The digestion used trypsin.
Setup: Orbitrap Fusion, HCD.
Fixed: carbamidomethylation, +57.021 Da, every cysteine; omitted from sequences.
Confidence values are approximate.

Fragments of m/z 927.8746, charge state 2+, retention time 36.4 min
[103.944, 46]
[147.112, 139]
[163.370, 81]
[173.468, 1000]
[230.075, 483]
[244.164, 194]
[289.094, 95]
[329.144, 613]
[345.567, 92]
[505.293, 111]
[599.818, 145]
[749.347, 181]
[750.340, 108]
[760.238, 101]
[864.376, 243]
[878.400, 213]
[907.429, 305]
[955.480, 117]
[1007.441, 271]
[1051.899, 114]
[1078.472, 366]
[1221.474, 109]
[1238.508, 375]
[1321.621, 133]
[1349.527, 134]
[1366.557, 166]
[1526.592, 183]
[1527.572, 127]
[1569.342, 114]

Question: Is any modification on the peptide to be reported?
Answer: Modifications to report: none.

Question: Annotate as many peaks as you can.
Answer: 147.112 (y1 +K) | 749.347 (y6) | 878.400 (y7 +E) | 1007.441 (y8 +E) | 1078.472 (y9 +A) | 1238.508 (y10 +C) | 1366.557 (y11 +Q) | 1526.592 (y12 +C) | 230.075 (b2 +ND) | 329.144 (b3 +V) | 1221.474 (y10-NH3) | 1349.527 (y11-NH3) | 760.238 (b6-NH3) | 289.094 (internal CQ)

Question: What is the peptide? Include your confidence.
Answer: NDVCQCAEENCSLQK
Chance of being right: 0.99

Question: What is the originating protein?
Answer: Complement C3-like protein (ROHU_028925, A0A498LZ56), residues 2304 to 2318; the same sequence is also encoded elsewhere (other genes: 3).

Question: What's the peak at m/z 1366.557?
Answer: m/z 1366.557 = y11; the last 11 residues (QCAEENCSLQK), charge 1+.

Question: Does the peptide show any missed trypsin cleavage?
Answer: There are none.

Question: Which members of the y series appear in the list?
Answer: y1, y6, y7, y8, y9, y10, y11 and y12.